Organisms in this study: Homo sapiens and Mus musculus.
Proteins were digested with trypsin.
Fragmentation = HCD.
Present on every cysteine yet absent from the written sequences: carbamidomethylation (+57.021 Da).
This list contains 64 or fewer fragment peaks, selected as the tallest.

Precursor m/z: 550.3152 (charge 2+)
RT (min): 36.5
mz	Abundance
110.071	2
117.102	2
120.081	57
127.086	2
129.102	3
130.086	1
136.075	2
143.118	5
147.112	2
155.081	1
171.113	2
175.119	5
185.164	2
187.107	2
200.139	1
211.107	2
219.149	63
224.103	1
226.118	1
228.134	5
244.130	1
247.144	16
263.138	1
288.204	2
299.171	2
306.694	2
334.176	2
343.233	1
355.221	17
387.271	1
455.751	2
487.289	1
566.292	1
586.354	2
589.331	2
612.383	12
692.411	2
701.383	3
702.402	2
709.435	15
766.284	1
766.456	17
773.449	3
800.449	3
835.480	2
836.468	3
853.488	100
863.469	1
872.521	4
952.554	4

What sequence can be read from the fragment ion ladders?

Precursor m/z 550.3152, charge 2+, neutral mass 1098.616 Da.

y ladder as read from the C-terminus, with water plus a proton (19.018) as the base:
y1 175.119: +156.101 = R
y2 288.204: +113.085 = L/I
y3 387.271: +99.067 = V
y5 612.383: +225.112 = maybe P + Q; order not shown
y6 709.435: +97.052 = P
y7 766.456: +57.021 = G
y8 853.488: +87.032 = S
y9 952.554: +99.066 = V
How far from the last y ion to MH+? 147.07 = F

The b ladder begins at 1.007 (a proton) and is read from the N-terminus:
b2 247.144: +246.137 = maybe F + V; order not shown
b3 334.176: +87.032 = S

The steps fix FVSGP[225.112 Da]VLR, where a mass stands for residues that they leave open. L is written for L/I.

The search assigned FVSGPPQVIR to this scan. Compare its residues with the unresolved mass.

225.112: PQ, 225.111 by calculation
Total: 1098.619 Da calculated, 1098.616 Da from the precursor.

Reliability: 99%
Fragment assignments:
- Imm-F, 120.081
- GP-CO internal, 127.086
- GP internal, 155.081
- y1, 175.119
- VS internal, 187.107
- QV-CO internal, 200.139
- a2, 219.149
- PQ internal, 226.118
- QV internal, 228.134
- VSG internal, 244.130
- b2, 247.144
- y2, 288.204
- y5²⁺, 306.694
- b3, 334.176
- y6²⁺, 355.221
- y3, 387.271
- y5, 612.383
- y6-NH3, 692.411
- y6, 709.435
- y7, 766.456
- y8-H2O, 835.480
- y8-NH3, 836.468
- y8, 853.488
- y9, 952.554